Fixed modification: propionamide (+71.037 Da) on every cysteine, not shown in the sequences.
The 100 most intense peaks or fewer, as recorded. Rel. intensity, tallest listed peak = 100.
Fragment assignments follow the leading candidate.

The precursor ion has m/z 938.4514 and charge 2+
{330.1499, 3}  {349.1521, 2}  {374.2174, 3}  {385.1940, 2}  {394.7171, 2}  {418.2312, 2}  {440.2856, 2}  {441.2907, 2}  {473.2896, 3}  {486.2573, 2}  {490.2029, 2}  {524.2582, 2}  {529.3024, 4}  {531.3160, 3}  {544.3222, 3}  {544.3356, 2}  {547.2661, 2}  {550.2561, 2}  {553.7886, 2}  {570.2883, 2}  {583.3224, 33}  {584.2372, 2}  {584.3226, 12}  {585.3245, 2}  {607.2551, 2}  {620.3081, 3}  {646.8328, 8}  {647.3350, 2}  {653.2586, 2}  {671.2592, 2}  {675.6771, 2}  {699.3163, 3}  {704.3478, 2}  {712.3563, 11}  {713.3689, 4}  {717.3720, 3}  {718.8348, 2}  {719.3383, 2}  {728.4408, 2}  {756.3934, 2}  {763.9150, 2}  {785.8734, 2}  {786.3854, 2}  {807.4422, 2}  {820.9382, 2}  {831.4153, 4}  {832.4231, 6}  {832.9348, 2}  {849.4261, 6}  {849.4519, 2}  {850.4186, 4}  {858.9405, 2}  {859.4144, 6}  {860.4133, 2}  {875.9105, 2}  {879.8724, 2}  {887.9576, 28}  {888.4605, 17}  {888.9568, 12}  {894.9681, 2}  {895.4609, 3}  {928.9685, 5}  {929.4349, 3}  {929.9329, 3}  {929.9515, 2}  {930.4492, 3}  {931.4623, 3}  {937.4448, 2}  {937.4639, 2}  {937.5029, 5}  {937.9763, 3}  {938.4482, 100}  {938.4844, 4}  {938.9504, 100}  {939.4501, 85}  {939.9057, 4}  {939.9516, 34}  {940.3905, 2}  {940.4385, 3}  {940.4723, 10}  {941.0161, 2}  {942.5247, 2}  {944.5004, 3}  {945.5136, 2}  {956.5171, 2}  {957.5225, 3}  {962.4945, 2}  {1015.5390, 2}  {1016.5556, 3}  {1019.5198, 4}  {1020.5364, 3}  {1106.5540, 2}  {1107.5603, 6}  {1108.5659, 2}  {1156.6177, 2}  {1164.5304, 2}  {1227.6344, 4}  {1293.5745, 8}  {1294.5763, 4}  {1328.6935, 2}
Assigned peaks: 486.2573 [y4]; 583.3224 [y5 +P]; 712.3563 [y6 +E]; 849.4261 [y7 +H]; 962.4945 [y8 +L]; 1019.5198 [y9 +G]; 1106.5540 [y10 +S]; 553.7886 [y10++]; 646.8328 [y12++ +SV]; 704.3478 [y13++ +D]; 785.8734 [y14++ +Y]; 859.4144 [y15++ +F]; 584.2372 [b5]; 671.2592 [b6 +S]; 1164.5304 [b11]; 1293.5745 [b12 +E]; 831.4153 [y7-H2O]; 944.5004 [y8-H2O]; 850.4186 [y15-H2O++]; 653.2586 [b6-H2O]; 929.4349 [parent-H2O++]; 929.9515 [parent-NH3++]; 938.4482 [parent++]; 584.3226 [y5 iso1]; 585.3245 [y5 iso2]; 647.3350 [y12++ iso1]; 929.9329 [parent-H2O++ iso1]; 930.4492 [parent-NH3++ iso1]; 938.9504 [parent++ iso1]; 939.4501 [parent++ iso2]; 939.9516 [parent++ iso3]; 1294.5763 [b12 iso1]
ID: ASFYDSVSGLHEPPVDR
Estimated confidence: 99%
Mods: none
Elemental formula: C83H122N22O28
Error: +4.5 ppm
Bonds covered: 12 of 16
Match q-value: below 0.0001
Precursor neutral mass: 1874.888 Da
Residues the ladder does not order: A1-S2, P14-R17

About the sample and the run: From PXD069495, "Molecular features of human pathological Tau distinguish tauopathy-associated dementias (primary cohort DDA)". The analysed material came from Homo sapiens. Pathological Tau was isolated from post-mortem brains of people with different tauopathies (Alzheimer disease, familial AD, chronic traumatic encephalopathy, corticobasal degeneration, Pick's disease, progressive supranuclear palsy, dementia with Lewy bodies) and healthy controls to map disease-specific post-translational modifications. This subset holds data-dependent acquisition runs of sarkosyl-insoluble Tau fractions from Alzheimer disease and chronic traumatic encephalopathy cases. The sample: material: cerebral cortex; clinical group: chronic traumatic encephalopathy; extract: sarkosyl-insoluble fraction. The proteins were cleaved with trypsin. Analysis was carried out on timsTOF Pro.